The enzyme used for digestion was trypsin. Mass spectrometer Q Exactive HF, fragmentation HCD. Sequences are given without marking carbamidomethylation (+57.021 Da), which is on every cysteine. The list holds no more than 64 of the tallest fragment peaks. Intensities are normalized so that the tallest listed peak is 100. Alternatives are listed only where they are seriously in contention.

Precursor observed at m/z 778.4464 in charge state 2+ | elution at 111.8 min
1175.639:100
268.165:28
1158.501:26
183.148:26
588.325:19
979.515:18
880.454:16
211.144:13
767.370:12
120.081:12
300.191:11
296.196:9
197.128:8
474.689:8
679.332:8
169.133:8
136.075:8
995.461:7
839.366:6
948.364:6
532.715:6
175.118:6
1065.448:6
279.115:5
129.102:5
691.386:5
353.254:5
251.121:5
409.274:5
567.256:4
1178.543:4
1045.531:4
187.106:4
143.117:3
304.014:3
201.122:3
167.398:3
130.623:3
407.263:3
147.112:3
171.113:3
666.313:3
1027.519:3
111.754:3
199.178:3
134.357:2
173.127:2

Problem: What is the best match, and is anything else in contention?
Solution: GLPIPVVITVYNDR (0.99)

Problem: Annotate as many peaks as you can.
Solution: imm. Y = 136.075, a2 = 143.117, int PV-CO = 169.133, b2 = 171.113, int TV-CO = 173.127, y1 = 175.118, int LP-CO = 183.148, int PV = 197.128, int TV = 201.122, int LP = 211.144, b3 = 268.165, int PVV = 296.196, int PIPV = 407.263, y4 = 567.256, y10²⁺ = 588.325, y5 = 666.313, y6 = 767.370, y7 = 880.454, y8 = 979.515, y10 = 1175.639

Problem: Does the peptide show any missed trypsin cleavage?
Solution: No missed sites.

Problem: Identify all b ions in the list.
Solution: b2 and b3.

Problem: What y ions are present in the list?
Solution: y1, y4, y5, y6, y7, y8 and y10.

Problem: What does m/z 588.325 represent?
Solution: The peak at m/z 588.325 belongs to y10²⁺, i.e. the last 10 residues (PVVITVYNDR), charge 2+.